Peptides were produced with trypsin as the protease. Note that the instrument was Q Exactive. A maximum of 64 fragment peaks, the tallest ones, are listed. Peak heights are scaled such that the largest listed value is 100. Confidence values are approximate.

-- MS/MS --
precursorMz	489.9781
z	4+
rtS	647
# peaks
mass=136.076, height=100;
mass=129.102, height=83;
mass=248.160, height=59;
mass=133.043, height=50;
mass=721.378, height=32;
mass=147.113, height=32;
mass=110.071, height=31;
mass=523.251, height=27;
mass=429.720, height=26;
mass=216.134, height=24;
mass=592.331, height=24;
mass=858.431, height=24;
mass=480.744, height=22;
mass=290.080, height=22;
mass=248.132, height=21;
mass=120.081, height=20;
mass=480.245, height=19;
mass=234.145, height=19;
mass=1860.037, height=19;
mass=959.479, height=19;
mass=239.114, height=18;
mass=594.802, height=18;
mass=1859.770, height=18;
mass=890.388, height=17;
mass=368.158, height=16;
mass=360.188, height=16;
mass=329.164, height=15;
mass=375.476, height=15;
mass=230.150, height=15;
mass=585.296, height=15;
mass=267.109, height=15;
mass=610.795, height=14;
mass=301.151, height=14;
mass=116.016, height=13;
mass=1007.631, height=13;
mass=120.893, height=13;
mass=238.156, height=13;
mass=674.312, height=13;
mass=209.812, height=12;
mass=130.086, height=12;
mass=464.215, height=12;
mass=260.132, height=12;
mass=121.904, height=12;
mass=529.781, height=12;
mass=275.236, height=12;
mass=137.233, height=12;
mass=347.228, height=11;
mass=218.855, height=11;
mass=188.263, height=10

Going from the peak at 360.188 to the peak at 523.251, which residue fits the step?
Observed difference: 163.063. Matching residue: tyrosine (Y). Residue mass: 163.063.

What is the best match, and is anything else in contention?
  SKGSYSC[+57.0215]EVTHEGSTVTK: 0.99

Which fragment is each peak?
110.071 -> imm(H), 129.102 -> y1-H2O+, 130.086 -> y1-NH3+, 133.043 -> imm(C(cam)), 136.076 -> imm(Y), 147.113 -> y1+, 216.134 -> b2+, 230.150 -> y2-H2O+, 239.114 -> int. TH, 248.160 -> y2+, 267.109 -> int. HE, 290.080 -> int. C[+57.0215]E, 347.228 -> y3+, 360.188 -> b4+, 368.158 -> int. THE, 429.720 -> y8++, 480.245 -> y9++, 480.744 -> y9++ isotope, 523.251 -> b5+, 529.781 -> y10++, 585.296 -> y11-H2O++, 592.331 -> y6+, 674.312 -> y12++, 721.378 -> y7+, 858.431 -> y8+, 959.479 -> y9+